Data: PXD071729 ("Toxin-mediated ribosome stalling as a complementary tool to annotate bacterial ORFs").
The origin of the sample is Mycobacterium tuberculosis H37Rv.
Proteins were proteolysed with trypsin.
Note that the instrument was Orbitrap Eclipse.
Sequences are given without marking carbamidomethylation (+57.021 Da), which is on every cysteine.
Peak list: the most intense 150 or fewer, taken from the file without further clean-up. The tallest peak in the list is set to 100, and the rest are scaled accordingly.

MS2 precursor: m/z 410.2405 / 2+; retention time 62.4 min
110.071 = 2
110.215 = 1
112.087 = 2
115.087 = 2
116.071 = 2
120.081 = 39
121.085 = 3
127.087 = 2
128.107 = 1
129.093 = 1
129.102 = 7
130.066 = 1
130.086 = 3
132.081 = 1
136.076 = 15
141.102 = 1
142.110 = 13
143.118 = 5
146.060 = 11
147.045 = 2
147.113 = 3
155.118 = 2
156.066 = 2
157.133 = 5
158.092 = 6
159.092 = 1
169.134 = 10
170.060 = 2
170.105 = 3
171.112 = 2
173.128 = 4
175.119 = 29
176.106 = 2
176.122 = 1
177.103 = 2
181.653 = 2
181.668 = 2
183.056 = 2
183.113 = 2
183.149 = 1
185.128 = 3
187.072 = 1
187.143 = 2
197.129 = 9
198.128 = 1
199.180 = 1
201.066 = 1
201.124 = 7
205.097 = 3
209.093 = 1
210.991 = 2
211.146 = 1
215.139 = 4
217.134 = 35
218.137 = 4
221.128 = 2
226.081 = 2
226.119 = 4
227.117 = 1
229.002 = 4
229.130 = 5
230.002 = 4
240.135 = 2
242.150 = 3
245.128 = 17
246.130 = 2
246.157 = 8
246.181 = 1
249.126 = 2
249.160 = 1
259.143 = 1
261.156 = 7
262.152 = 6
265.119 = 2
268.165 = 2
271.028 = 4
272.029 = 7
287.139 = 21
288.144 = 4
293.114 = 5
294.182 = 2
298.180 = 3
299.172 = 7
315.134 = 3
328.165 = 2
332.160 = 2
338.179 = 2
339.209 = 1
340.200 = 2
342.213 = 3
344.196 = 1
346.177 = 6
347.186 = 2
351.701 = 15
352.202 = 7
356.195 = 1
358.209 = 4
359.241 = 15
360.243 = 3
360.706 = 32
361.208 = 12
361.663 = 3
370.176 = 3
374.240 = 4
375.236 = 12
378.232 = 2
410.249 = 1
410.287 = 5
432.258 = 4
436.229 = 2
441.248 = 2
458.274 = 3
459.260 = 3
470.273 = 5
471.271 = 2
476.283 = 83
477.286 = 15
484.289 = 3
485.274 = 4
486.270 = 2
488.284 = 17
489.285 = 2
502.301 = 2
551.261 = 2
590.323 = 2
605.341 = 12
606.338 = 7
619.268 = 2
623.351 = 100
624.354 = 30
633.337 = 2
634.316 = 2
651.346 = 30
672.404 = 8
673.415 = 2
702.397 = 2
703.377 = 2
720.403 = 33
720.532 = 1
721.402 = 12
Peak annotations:
175.119 y1 +R
262.152 y2 +S
375.236 y3 +L
476.283 y4 +T
623.351 y5 +F
720.403 y6 +P
360.706 y6^2+
197.129 b2 +VP
344.196 b3 +F
158.092 y1-NH3
245.128 y2-NH3
358.209 y3-NH3
458.274 y4-H2O
459.260 y4-NH3
605.341 y5-H2O
702.397 y6-H2O
703.377 y6-NH3
351.701 y6-H2O^2+
169.134 a2
173.128 internal LS-CO
183.113 internal LS-H2O
187.143 internal TL-CO
201.124 internal LS
215.139 internal TL
328.165 internal PFT-H2O
346.177 internal PFT
112.087 R-NH3 immonium
120.081 F immonium
121.085 F immonium isotope
176.122 y1 isotope
246.130 y2-NH3 isotope
352.202 y6-H2O^2+ isotope
361.208 y6^2+ isotope
477.286 y4 isotope
624.354 y5 isotope
721.402 y6 isotope
Top hit: VPFTLSR
How sure: 99%
Molecular formula: C38H62N10O10 | Monoisotopic mass: 818.4650 Da | Mass error: +1.7 ppm | Protein match: Type 1 encapsulin shell protein (enc, I6WZG6) | Position in protein: 80-86 | Protein's organism: Mycobacterium tuberculosis | Residues whose order the peaks leave open: none